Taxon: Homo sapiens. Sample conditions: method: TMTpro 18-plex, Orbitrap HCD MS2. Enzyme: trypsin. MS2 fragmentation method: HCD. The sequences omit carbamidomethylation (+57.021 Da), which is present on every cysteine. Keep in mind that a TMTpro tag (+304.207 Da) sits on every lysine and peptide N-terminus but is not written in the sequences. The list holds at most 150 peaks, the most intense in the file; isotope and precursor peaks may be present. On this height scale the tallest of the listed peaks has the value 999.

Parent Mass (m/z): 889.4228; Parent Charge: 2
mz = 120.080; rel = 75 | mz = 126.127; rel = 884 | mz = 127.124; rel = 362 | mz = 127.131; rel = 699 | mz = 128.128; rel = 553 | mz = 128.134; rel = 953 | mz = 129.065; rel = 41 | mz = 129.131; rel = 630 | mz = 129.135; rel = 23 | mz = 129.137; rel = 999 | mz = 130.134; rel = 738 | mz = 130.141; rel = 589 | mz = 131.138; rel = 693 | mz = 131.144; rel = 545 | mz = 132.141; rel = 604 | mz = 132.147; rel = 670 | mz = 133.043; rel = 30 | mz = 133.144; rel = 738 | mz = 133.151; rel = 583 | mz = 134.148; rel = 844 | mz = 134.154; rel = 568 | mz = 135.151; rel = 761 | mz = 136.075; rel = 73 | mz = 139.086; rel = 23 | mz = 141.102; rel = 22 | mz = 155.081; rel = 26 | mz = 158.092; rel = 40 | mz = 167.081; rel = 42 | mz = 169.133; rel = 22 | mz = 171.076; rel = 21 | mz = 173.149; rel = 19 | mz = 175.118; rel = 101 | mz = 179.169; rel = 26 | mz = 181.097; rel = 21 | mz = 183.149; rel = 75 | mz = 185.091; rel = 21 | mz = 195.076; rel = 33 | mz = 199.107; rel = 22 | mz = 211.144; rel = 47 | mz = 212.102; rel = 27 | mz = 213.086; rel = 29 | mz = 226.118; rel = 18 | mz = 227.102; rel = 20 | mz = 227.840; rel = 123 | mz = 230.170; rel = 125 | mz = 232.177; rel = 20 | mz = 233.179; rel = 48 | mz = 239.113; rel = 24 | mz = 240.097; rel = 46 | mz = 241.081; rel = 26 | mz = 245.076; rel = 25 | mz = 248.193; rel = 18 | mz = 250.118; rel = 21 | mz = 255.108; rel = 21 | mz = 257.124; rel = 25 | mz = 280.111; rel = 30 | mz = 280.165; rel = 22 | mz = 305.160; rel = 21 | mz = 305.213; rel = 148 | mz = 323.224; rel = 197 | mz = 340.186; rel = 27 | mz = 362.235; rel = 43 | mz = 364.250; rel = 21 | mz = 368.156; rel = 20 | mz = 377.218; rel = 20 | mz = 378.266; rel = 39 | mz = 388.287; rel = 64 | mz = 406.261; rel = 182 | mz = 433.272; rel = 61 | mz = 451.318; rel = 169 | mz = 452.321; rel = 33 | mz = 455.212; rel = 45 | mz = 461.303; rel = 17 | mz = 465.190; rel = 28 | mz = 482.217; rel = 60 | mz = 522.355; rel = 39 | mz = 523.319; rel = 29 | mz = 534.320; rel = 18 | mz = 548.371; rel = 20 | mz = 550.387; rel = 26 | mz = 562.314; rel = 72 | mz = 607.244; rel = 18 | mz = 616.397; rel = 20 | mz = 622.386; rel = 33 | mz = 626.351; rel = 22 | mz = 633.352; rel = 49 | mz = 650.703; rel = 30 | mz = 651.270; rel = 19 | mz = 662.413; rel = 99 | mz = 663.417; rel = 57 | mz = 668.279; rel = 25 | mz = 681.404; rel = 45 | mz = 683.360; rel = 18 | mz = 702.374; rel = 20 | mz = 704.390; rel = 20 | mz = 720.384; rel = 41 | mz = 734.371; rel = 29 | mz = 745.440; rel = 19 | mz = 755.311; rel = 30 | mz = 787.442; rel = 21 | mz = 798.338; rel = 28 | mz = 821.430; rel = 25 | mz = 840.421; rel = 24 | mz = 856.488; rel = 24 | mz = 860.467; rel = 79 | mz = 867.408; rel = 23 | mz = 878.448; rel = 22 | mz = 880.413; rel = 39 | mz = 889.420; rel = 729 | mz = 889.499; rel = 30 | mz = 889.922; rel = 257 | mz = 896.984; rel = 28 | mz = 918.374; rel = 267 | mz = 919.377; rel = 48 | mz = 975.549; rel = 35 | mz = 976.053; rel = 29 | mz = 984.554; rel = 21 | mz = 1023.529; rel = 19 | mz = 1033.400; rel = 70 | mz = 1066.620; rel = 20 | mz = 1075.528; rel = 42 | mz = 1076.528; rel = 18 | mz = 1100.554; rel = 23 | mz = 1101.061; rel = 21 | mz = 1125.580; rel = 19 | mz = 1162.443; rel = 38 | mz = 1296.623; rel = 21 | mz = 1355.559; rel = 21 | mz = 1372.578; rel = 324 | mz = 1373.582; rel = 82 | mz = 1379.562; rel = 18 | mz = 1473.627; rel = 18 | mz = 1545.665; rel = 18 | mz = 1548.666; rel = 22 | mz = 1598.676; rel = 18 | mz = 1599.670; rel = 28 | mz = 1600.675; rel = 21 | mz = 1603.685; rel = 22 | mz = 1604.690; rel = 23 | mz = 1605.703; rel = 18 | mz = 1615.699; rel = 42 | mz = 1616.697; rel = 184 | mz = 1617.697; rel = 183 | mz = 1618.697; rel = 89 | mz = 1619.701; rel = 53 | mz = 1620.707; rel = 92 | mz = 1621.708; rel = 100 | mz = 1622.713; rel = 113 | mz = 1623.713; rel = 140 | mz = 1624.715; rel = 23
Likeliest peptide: TPLEDYSGECFR - 99%
Modifications: only the fixed ones | Formula: C71[13C]7H117N17[15N]2O26S | Calculated monoisotopic mass: 1776.8313 Da | Precursor mass error: -0.2 ppm | Backbone bonds with an ion: 8 of 11 | Measured neutral mass: 1776.831 Da | Order not fixed by the main ion series: P2-L3, G8-E9, C10-F11
What each peak is:
120.080 → imm F
126.127 → tag reporter
127.124 → tag reporter
127.131 → tag reporter
128.128 → tag reporter
128.134 → tag reporter
129.131 → tag reporter
129.135 → tag reporter
129.137 → tag reporter
130.134 → tag reporter
130.141 → tag reporter
131.138 → tag reporter
131.144 → tag reporter
132.141 → tag reporter
132.147 → tag reporter
133.043 → imm C(cam)
133.144 → tag reporter
133.151 → tag reporter
134.148 → tag reporter
134.154 → tag reporter
135.151 → tag reporter
136.075 → imm Y
158.092 → y1-NH3
175.118 → y1
305.160 → y2-NH3
305.213 → tag ion
340.186 → internal PLE
378.266 → a1
406.261 → b1
455.212 → internal PLED
465.190 → y3-NH3
482.217 → y3
616.397 → b3
668.279 → y5
745.440 → b4
755.311 → y6
860.467 → b5
880.413 → parent-H2O^2
889.420 → parent^2
889.922 → parent^2 isotope
918.374 → y7
919.377 → y7 isotope
1023.529 → b6
1033.400 → y8
1162.443 → y9
1296.623 → b9
1355.559 → y11-NH3
1372.578 → y11
1373.582 → y11 isotope